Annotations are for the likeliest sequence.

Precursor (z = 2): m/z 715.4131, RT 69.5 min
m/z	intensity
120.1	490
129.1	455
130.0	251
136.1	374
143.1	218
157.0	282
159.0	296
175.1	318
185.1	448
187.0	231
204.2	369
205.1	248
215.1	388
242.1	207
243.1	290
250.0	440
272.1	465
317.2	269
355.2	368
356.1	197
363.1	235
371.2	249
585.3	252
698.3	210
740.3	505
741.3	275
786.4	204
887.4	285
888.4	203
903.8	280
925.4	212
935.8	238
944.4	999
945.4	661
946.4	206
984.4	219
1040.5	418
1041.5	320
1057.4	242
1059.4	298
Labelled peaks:
| m/z | ion |
|---|---|
| 175.1 | y1 +R |
| 371.2 | y3 +VP |
| 740.3 | y7 |
| 887.4 | y8 +F |
| 944.4 | y9 +G |
| 1057.4 | y10 +L |
| 185.1 | b2 +AI |
| 1059.4 | b11 |
| 1040.5 | y10-NH3 |
| 355.2 | b4-H2O |
| 157.0 | a2 or y1-H2O |
| 272.1 | y2 or b3 |
| 120.1 | Imm-F |
| 741.3 | y7 M+1 |
| 888.4 | y8 M+1 |
| 945.4 | y9 M+1 |
| 1041.5 | y10-NH3 M+1 |
Sequence: AISTLGFGAQIVPR
Estimated probability: 99%
Formula: C65H108N18O18
Matched intensity: 52%
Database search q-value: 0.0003
Protein: Acyl-CoA synthetase (A0A913XDE8)
Species: Exaiptasia diaphana
Measured neutral mass: 1428.812 Da

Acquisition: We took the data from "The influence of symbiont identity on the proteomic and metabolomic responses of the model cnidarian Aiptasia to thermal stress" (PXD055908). Biological source: Exaiptasia diaphana. The sample: material: host tissue fraction (symbionts removed). Enzyme: trypsin. The spectra come from Orbitrap Fusion Lumos, and fragmentation was by HCD. Fragment tolerance: 0.5 m/z.